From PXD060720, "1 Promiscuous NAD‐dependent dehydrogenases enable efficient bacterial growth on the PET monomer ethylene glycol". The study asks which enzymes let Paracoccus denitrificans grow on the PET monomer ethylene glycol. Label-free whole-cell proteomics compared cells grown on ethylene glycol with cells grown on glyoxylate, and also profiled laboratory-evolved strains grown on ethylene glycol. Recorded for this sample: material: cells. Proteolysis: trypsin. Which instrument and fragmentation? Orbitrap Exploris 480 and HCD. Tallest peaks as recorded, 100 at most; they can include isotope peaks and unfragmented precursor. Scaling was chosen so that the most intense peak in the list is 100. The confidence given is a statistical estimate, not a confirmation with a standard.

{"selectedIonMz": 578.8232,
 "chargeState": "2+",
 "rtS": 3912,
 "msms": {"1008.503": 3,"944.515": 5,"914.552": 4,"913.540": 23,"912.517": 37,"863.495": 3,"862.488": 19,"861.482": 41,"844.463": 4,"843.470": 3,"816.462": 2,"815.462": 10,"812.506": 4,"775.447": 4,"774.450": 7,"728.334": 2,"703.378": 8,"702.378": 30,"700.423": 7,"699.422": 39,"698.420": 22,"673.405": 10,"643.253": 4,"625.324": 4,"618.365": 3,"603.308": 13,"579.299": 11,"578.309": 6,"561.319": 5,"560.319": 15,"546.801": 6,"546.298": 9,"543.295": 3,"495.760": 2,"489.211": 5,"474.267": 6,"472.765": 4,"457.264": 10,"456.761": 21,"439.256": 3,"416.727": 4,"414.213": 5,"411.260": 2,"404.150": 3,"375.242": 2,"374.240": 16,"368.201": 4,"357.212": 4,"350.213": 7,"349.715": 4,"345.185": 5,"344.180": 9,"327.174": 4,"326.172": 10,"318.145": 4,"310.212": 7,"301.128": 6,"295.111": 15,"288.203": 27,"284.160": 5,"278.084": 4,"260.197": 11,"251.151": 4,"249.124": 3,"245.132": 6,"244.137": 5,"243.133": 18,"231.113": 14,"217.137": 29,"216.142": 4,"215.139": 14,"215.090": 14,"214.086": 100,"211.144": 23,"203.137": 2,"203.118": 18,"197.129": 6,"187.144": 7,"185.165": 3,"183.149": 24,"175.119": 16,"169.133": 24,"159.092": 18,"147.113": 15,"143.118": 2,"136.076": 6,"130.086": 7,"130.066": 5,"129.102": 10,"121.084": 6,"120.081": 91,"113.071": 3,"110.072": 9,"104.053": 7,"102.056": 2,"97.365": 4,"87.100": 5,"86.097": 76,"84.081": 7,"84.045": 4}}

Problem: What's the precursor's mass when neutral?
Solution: Computed: 1155.632 Da. Method: (m/z − 1.00728) × 2.

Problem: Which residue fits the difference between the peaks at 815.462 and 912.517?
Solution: The gap comes to 97.055. The residue that fits is proline (P), residue mass 97.053.

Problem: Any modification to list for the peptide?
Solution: No modification to report.

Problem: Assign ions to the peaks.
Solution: 175.119 -> y1 +R; 288.203 -> y2 +L; 474.267 -> y4 +AD; 603.308 -> y5 +E; 702.378 -> y6 +V; 815.462 -> y7 +L; 912.517 -> y8 +P; 456.761 -> y8(2+); 245.132 -> b2 +IM; 217.137 -> a2; 310.212 -> int PLV; 439.256 -> int PLVE; 625.324 -> int PLVEAD; 84.045 -> imm. E-H2O; 86.097 -> imm. L/I; 102.056 -> imm. E; 104.053 -> imm. M; 87.100 -> imm. L/I+i; 457.264 -> y8(2+)+i; 703.378 -> y6+i; 816.462 -> y7+i

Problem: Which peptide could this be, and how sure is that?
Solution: IMPLVEADLR
Posterior probability: 99%
Likely co-fragmented peptide: FM(+15.99)STLWNLK (2+), giving 147.113 -> y1; 260.197 -> y2; 295.111 -> b2; 374.240 -> y3; 560.319 -> y4; 673.405 -> y5; 774.450 -> y6; 861.482 -> y7